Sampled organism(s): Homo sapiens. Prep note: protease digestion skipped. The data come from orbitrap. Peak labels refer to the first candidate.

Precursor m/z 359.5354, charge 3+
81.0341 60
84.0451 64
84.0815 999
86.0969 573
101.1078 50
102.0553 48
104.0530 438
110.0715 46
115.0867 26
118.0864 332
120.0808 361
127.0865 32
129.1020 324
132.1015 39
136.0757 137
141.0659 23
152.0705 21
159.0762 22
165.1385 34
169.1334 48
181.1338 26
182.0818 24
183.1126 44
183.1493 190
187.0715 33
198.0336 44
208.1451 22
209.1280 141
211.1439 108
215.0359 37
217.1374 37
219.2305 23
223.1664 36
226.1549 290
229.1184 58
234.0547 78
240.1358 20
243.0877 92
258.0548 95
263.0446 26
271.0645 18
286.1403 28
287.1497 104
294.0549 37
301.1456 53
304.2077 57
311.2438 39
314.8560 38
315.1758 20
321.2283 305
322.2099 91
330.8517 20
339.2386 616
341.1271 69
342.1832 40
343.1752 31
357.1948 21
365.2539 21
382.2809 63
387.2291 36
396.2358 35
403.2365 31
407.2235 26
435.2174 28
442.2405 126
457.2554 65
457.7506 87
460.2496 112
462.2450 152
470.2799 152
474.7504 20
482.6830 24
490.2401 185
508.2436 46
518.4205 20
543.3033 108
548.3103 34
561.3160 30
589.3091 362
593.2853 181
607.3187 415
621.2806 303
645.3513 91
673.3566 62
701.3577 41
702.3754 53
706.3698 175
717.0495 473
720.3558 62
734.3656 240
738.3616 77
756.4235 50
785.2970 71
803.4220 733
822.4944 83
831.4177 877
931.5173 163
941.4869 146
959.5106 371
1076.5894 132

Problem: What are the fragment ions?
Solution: 118.0864 y1 +V; 460.2496 y4 +RGE; 607.3187 y5 +F; 738.3616 y6 +M; 474.7504 y8++ +PI; 226.1549 b2 +KP; 339.2386 b3 +I; 470.2799 b4 +M; 387.2291 b6++ +FR; 959.5106 b8 +GE; 229.1184 y2-H2O; 286.1403 y3-H2O; 442.2405 y4-H2O; 589.3091 y5-H2O; 720.3558 y6-H2O; 208.1451 b2-H2O; 209.1280 b2-NH3; 321.2283 b3-H2O; 322.2099 b3-NH3; 756.4235 b6-NH3; 407.2235 b7-NH3++; 101.1078 a1; 311.2438 a3; 931.5173 a8; 1076.5894 parent; 159.0762 int(GE-CO); 183.1493 int(PI-CO); 187.0715 int(GE); 211.1439 int(PI); 342.1832 int(PIM); 343.1752 int(RGE); 435.2174 int(MFR); 490.2401 int(FRGE); 645.3513 int(PIMFR); 702.3754 int(PIMFRG); 84.0451 imm(E-H2O); 84.0815 imm(K-NH3); 86.0969 imm(L/I); 102.0553 imm(E); 104.0530 imm(M); 120.0808 imm(F)

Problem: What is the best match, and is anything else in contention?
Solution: KPIMFRGEV
Confidence: very strong
Next best: nothing close

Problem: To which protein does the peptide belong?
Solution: Ras GTPase-activating protein-binding protein 2 (G3BP2, Q9UN86), residues 392 to 400.

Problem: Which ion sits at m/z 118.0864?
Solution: For m/z 118.0864, the assignment is y1: the last residue (V), charge 1+.

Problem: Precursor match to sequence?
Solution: With a calculated m/z of 359.5356, the error comes to -0.4 ppm.